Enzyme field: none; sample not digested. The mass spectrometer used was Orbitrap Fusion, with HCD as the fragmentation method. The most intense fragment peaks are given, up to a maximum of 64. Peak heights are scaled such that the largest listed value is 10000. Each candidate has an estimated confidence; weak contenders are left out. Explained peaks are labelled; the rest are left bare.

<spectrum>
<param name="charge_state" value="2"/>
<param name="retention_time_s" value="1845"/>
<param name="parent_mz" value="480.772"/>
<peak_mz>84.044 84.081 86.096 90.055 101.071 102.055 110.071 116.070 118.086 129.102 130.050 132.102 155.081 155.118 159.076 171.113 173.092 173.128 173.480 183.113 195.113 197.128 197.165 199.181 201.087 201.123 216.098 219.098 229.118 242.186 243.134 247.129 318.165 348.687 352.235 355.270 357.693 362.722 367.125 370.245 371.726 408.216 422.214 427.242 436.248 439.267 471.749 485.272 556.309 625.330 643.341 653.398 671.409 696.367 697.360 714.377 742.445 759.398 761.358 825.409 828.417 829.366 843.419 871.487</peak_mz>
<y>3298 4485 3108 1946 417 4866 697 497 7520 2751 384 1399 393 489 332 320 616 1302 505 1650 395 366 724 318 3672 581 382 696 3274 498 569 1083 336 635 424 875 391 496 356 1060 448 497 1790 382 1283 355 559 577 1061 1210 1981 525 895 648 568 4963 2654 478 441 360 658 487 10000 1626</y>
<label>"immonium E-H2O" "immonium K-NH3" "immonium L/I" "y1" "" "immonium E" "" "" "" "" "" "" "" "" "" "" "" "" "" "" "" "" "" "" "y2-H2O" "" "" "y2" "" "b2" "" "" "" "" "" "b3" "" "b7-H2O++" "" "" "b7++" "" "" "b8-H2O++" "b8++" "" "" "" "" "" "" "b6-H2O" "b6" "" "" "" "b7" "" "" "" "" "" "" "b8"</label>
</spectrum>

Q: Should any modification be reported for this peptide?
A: Negative.

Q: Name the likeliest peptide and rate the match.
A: KLITNTAEA - firm

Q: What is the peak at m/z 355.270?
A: The peak at m/z 355.270 is b3: the first 3 residues (KLI), charge 1+.

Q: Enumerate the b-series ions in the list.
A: b2, b3, b6, b7 and b8.

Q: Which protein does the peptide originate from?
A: ATPase family AAA domain-containing protein 2 (ATAD2, Q6PL18), residues 175 to 183.

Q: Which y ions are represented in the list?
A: y1 and y2.